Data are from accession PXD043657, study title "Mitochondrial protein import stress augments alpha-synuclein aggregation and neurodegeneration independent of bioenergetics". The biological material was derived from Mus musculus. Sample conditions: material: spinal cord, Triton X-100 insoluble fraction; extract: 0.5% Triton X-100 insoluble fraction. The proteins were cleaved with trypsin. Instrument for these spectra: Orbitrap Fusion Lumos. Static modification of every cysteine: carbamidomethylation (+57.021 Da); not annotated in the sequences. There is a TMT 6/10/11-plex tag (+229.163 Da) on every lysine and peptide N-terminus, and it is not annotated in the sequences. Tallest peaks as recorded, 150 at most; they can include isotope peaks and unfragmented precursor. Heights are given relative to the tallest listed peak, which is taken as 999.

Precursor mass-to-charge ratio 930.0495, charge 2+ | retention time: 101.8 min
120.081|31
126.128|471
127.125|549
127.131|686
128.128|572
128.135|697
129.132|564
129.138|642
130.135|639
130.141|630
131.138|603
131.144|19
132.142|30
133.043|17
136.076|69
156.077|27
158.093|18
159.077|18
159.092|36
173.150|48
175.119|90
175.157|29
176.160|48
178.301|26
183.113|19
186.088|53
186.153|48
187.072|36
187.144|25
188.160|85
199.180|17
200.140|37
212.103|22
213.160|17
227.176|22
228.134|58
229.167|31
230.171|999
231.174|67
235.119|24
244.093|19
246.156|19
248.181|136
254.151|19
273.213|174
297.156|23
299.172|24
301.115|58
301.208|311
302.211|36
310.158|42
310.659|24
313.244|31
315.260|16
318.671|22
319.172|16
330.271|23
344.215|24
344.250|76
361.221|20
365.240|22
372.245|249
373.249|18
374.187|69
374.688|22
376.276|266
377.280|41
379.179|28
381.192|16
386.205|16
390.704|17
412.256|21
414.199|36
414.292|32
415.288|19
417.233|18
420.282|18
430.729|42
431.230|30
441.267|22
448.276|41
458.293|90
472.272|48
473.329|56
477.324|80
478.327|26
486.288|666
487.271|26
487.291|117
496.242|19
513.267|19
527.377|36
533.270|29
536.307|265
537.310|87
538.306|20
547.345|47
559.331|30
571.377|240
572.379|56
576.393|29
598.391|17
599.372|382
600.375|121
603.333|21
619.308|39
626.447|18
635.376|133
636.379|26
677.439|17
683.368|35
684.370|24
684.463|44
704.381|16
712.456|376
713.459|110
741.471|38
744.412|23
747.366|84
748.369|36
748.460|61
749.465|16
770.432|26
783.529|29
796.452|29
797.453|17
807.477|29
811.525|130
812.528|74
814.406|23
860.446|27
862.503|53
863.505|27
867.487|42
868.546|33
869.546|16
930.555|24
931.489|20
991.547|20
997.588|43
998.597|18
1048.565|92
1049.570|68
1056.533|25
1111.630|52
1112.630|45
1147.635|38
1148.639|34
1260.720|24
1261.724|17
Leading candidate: AANILVGENLVCK (confidence 99%)
Modifications: only the fixed ones
Elemental formula: C76[13C]8H145N19[15N]2O23S
Calculated monoisotopic mass: 1858.0752 Da
Share of listed intensity explained: 83%
Bond coverage: 12 of 12
Neutral mass: 1858.084 Da
Stretches of unproven order: none
Annotation: 376.276 -> y1; 536.307 -> y2; 635.376 -> y3; 748.460 -> y4; 862.503 -> y5; 991.547 -> y6; 1048.565 -> y7; 1147.635 -> y8; 1260.720 -> y9; 301.208 -> b1; 372.245 -> b2; 486.288 -> b3; 599.372 -> b4; 712.456 -> b5; 811.525 -> b6; 868.546 -> b7; 997.588 -> b8; 1111.630 -> b9; 487.271 -> y6-H2O++; 273.213 -> a1; 344.250 -> a2; 458.293 -> a3; 571.377 -> a4; 684.463 -> a5; 783.529 -> a6; 158.093 -> int AN-CO; 159.077 -> int GE-CO; 186.088 -> int AN; 187.072 -> int GE; 199.180 -> int IL-CO; 200.140 -> int NI-CO; 213.160 -> int LV; 227.176 -> int IL; 228.134 -> int NI; 244.093 -> int EN; 299.172 -> int ANI; 301.115 -> int GEN; 412.256 -> int ANIL; 414.199 -> int GENL; 133.043 -> imm(C(cam)); 230.171 -> intact tag; 126.128 -> reporter; 127.125 -> reporter; 127.131 -> reporter; 128.128 -> reporter; 128.135 -> reporter; 129.132 -> reporter; 129.138 -> reporter; 130.135 -> reporter; 130.141 -> reporter; 131.138 -> reporter; 131.144 -> reporter; 132.142 -> reporter M+1; 231.174 -> intact tag M+1; 302.211 -> b1 M+1; 373.249 -> b2 M+1; 377.280 -> y1 M+1; 487.291 -> b3 M+1; 537.310 -> y2 M+1; 572.379 -> a4 M+1; 600.375 -> b4 M+1; 636.379 -> y3 M+1; 713.459 -> b5 M+1; 749.465 -> y4 M+1; 812.528 -> b6 M+1; 863.505 -> y5 M+1; 869.546 -> b7 M+1; 998.597 -> b8 M+1; 1049.570 -> y7 M+1; 1112.630 -> b9 M+1; 1148.639 -> y8 M+1; 1261.724 -> y9 M+1
Apparently also in the isolation window: AILVDLEPGTM[+15.9949]DSVR, charge 2, m/z 931.00; its peaks: 175.119 -> y1; 361.221 -> y3; 414.292 -> b2; 527.377 -> b3; 626.447 -> b4; 741.471 -> b5